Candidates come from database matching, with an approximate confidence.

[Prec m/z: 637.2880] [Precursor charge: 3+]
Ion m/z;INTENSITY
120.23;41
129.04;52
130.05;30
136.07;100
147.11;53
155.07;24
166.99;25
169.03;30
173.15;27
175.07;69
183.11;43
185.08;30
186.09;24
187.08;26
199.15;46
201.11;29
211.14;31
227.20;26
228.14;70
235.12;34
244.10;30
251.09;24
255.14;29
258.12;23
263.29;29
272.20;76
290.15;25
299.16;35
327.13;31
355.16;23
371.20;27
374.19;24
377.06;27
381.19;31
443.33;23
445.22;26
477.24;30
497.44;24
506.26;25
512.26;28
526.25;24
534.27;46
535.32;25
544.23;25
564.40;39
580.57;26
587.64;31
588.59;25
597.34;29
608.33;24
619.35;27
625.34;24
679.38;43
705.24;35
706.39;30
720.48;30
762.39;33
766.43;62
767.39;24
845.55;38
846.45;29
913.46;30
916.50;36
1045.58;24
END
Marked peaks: y1+ (175.07) | y2+ (272.20) | y3+ (371.20) | y4+ (534.27) | y6+ (705.24) | y7+ (762.39) | b2+ (228.14) | b3+ (327.13) | y2-NH3+ (255.14) | b9-H3PO4++ (526.25) | a3+ (299.16) | a5+ (625.34) | imm. Y (136.07)
Call: INVYYNEAT[Phospho]GGNYVPR
Certainty: probable, 95%
Calculated mass: 1908.8407 Da | Intensity explained: 28% | Organism: Mus musculus | Order not shown by the fragments: I1-N2, Y4-T9, G11-N12

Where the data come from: The sample is from Mus musculus. Spectrometer: Orbitrap Fusion Lumos. Fragment tolerance: 0.5 m/z.